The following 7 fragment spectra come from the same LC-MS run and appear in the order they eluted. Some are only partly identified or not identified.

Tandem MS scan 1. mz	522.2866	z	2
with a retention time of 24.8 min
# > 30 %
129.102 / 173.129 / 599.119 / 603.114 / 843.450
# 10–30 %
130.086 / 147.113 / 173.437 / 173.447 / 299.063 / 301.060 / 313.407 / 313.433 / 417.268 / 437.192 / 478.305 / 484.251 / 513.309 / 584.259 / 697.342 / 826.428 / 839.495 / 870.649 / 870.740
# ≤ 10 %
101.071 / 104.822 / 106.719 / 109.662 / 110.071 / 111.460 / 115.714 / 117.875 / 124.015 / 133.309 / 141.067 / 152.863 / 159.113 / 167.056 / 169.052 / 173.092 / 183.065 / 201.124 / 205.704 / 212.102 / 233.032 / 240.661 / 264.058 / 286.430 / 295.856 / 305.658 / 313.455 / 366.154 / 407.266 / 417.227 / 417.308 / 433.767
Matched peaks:
173.129  a2
843.450  y7
129.102  y1-H2O
437.192  NNHA internal
826.428  y7-NH3
147.113  y1
130.086  y1-NH3
478.305  y4
110.071  Imm-H
366.154  NNH internal
407.266  y3
201.124  b2
First choice: TVNNHAFLK
How sure: 80%

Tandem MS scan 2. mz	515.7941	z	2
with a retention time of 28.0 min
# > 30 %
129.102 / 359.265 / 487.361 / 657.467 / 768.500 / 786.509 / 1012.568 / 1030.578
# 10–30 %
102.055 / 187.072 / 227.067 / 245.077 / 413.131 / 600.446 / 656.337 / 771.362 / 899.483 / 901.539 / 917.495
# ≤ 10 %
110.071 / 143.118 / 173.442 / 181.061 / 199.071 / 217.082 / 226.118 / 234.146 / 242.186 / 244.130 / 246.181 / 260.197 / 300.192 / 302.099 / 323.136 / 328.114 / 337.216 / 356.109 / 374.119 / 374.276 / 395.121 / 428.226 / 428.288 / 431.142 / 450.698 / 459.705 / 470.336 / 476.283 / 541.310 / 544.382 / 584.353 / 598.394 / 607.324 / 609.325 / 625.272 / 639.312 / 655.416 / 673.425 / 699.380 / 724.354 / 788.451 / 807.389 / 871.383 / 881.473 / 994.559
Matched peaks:
487.361  y4
657.467  y6
1030.578  precursor
359.265  y3
786.509  y7
768.500  y7-H2O
600.446  y5
227.067  b2-H2O
245.077  b2
187.072  EG internal
102.055  Imm-E
413.131  b4-H2O
217.082  a2
470.336  y4-NH3
356.109  b3-H2O
431.142  b4
242.186  IK internal
374.119  b3
First choice: DEEGIKKLV
How sure: 85%
Lower-ranked matches: EDEGIKKLV, probability 10%
The order of two neighbouring residues is in doubt.
Modifications: none
Formula: C45H79N11O16
Backbone bonds with an ion: 5 of 8
Protein: Nipped-B-like protein (NIPBL, Q6KC79)
Protein's organism: Homo sapiens

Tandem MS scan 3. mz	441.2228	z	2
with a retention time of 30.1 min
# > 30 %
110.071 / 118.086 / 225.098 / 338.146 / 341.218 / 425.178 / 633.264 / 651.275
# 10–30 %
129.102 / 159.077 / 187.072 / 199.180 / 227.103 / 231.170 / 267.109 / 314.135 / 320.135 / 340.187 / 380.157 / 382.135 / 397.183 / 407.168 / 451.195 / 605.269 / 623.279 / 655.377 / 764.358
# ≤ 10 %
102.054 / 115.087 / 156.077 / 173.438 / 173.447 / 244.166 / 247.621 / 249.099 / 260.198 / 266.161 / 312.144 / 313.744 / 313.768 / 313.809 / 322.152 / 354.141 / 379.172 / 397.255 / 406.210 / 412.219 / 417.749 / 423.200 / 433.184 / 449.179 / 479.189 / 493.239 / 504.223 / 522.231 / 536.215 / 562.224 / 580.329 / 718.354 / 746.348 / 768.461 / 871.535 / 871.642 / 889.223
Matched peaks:
425.178  b4
651.275  b6
338.146  b3
118.086  y1
110.071  Imm-H
225.098  HS internal
633.264  b6-H2O
320.135  b3-H2O
451.195  EHSP internal
397.183  a4
407.168  b4-H2O
231.170  y2
623.279  a6
314.135  SPE internal
267.109  EH internal
340.187  PEL internal
227.103  PE internal
764.358  b7
102.054  Imm-E
354.141  EHS internal
746.348  b7-H2O
522.231  b5
249.099  EH-H2O internal
504.223  b5-H2O
322.152  HSP internal
First choice: AEHSPELV
How sure: 90%
Modifications: none
Formula: C38H60N10O14
Backbone bonds with an ion: 5 of 7
Protein: Band 4.1-like protein 5 (EPB41L5, Q9HCM4)
Protein's organism: Homo sapiens

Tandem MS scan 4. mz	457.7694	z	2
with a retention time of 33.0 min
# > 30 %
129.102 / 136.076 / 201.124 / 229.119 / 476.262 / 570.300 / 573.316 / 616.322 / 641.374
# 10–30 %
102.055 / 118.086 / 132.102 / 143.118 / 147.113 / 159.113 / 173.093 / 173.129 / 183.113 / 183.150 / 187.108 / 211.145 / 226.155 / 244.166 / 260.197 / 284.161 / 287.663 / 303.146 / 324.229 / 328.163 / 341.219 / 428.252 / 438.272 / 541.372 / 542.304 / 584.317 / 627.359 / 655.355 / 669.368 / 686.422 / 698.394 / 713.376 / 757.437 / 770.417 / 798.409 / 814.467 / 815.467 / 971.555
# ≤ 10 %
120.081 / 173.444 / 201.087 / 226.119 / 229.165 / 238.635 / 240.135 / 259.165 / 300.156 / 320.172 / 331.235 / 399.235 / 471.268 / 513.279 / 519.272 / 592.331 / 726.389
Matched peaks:
129.102  y1-H2O
229.119  b2
201.124  a2
686.422  y6
260.197  y2
815.467  y7
102.055  Imm-E
147.113  y1
300.156  b3
First choice: VEALQNLK
How sure: 35%
Lower-ranked matches: VEQLNAKL, probability 30%; VEAVGAQLK, probability 10%; VEAAQGVKI, probability 5%
The evidence is split between these peptides.

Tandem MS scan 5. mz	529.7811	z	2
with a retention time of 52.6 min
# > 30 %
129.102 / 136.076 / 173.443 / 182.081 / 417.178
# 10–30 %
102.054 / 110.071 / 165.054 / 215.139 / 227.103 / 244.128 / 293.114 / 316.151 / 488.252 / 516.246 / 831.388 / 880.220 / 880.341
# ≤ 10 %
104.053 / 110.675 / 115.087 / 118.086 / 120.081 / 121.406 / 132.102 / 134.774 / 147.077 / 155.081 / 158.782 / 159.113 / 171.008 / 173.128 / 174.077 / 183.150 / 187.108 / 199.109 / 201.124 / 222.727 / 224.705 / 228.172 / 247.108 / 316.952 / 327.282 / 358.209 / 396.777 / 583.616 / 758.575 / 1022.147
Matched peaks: no assignments
First choice: no peptide assigned

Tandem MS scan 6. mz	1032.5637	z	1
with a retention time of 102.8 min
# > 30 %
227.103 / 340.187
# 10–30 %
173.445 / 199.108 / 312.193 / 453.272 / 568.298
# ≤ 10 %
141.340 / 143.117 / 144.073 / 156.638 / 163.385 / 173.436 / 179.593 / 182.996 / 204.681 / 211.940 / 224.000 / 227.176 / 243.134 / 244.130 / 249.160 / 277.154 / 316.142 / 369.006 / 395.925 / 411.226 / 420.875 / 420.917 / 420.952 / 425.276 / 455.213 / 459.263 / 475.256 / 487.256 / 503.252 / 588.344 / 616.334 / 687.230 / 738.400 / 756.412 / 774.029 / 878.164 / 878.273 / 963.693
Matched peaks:
503.252  b4
277.154  b2
756.412  y7
249.160  a2
738.400  y7-H2O
616.334  b5
475.256  a4
First choice: YLPEILDGL
How sure: 85%
Modifications: none
Formula: C49H77N9O15
Backbone bonds with an ion: 3 of 8

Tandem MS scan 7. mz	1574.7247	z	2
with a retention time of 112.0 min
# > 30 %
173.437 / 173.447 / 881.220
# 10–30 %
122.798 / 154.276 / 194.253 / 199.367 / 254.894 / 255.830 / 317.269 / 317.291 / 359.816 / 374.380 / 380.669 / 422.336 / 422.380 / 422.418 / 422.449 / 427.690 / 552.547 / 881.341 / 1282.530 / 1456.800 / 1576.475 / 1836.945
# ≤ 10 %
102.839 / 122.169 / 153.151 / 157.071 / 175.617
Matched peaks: no assignments
First choice: no reliable match

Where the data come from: In terms of species, the sample is from Homo sapiens. Enzyme field: none; sample not digested. Source instrument: Orbitrap Fusion.